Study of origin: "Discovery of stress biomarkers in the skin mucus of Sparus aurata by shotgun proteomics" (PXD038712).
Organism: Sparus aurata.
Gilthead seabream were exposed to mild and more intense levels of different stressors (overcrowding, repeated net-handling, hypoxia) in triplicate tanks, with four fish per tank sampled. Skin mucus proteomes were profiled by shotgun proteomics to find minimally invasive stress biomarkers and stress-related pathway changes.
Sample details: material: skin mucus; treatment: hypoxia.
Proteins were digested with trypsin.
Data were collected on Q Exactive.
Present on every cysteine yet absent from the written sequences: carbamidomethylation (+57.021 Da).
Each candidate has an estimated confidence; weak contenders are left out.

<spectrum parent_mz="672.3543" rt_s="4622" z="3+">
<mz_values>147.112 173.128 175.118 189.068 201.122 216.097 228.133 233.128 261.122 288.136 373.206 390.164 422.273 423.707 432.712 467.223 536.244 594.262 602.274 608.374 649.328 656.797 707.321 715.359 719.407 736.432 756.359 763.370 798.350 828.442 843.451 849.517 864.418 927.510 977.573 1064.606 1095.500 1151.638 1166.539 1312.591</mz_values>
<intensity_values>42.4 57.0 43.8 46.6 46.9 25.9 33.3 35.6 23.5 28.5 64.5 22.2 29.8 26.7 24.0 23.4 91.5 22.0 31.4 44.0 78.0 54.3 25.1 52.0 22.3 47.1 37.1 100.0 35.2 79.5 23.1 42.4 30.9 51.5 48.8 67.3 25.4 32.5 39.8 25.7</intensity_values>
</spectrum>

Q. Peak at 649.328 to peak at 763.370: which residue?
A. The distance between the peaks is 114.042, which fits the residue mass of asparagine (N), 114.043.

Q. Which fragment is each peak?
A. y1+ 147.112; y3+ 422.273; y5+ 608.374; y6+ 736.432; y7+ 849.517; y9+ 977.573; y10+ 1064.606; y11+ 1151.638; b4+ 536.244; b5+ 649.328; b6+ 763.370; b7+ 864.418; b7++ 432.712; b10+ 1095.500; b11+ 1166.539; y6-NH3+ 719.407; b7-H2O++ 423.707; b8-H2O++ 467.223; internal-NT 216.097; internal-LN 228.133

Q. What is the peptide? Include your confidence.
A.
1. RYTDLNTSSGAIQSVFKK - high

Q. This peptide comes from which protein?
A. Mixed lineage kinase domain like pseudokinase (MLKL, A0A671U4R7), residues 226 to 243.

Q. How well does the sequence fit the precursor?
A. -3.6 ppm, based on a calculated m/z of 672.3567.